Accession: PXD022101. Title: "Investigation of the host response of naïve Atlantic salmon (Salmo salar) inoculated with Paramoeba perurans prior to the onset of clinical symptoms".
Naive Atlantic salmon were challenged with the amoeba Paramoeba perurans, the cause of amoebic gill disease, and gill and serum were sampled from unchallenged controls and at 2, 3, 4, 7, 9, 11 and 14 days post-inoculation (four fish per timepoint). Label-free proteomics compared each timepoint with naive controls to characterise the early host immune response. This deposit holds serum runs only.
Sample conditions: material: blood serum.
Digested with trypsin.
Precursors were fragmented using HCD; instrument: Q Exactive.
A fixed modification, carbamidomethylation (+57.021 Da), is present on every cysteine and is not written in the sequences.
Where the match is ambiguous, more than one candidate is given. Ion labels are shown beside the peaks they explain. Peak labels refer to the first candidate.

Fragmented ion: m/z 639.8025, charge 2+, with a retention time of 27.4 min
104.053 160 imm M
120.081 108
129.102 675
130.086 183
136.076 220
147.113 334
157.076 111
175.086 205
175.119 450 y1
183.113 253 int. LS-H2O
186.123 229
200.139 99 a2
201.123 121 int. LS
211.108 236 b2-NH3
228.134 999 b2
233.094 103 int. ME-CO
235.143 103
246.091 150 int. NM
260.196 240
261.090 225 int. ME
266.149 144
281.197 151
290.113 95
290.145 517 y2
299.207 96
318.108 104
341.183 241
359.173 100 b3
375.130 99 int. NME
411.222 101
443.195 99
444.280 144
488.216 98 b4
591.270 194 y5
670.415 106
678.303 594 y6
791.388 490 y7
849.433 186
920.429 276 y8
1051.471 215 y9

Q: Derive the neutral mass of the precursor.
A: Take the m/z, subtract 1.00728, multiply what remains by 2, and you get 1277.590 Da.

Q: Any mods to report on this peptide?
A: None.

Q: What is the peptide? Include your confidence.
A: {"LNMELSSVDDR": 0.99}

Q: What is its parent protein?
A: NAD(P)(+)--arginine ADP-ribosyltransferase (LOC106602776, A0A1S3RFN6), residues 32 to 42.

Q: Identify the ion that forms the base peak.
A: At m/z 228.134 the ion is b2, which denotes the first 2 residues (LN), charge 1+.

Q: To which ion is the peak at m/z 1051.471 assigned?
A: The peak at m/z 1051.471 is assigned to y9, which represents the last 9 residues (MELSSVDDR), charge 1+.